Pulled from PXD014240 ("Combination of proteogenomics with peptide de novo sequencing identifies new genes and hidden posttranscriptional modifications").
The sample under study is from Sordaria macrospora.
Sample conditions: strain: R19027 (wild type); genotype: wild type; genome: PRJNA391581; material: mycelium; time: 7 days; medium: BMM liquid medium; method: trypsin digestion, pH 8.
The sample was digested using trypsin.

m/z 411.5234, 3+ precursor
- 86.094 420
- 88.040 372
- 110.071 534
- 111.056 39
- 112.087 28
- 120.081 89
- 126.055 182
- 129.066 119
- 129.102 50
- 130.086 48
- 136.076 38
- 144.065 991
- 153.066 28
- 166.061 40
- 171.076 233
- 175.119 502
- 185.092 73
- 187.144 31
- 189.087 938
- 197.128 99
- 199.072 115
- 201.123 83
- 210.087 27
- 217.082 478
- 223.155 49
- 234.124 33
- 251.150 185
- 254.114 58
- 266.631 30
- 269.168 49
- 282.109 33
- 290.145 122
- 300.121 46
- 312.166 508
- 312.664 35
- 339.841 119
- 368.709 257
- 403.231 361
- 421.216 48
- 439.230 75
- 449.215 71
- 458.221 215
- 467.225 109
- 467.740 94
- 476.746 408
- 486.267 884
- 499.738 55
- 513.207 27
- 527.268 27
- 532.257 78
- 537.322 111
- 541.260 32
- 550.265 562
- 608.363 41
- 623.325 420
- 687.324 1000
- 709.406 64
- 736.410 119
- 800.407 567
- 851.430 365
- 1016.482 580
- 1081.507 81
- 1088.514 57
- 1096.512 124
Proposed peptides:
1) DTTDLHM[Oxidation]LDR | 99%
Modified residues: oxidation on M7
Calculated mass: 1231.5503 Da
Share of listed intensity explained: 65%
Cleavages seen: 8 of 9
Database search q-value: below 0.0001
Organism: Sordaria macrospora
Observed mass: 1231.548 Da
Order taken from the database: D1-T2
Peaks accounted for: 86.094 [imm(L/I)] | 88.040 [a1] | 110.071 [imm(H)] | 112.087 [imm(R-NH3)] | 175.119 [y1] | 189.087 [a2] | 199.072 [b2-H2O] | 217.082 [b2] | 223.155 [int. LH-CO] | 251.150 [int. LH] | 266.631 [y4-H2O(2+)] | 290.145 [y2] | 300.121 [b3-H2O] | 403.231 [y3] | 449.215 [y7-H2O(2+)] | 458.221 [y7(2+)] | 467.225 [int. TDLH] | 486.267 [y4-CH4SO] | 499.738 [y8-H2O(2+)] | 532.257 [y4-H2O] | 550.265 [y4] | 623.325 [y5-CH4SO] | 687.324 [y5] | 736.410 [y6-CH4SO] | 800.407 [y6] | 1016.482 [y8]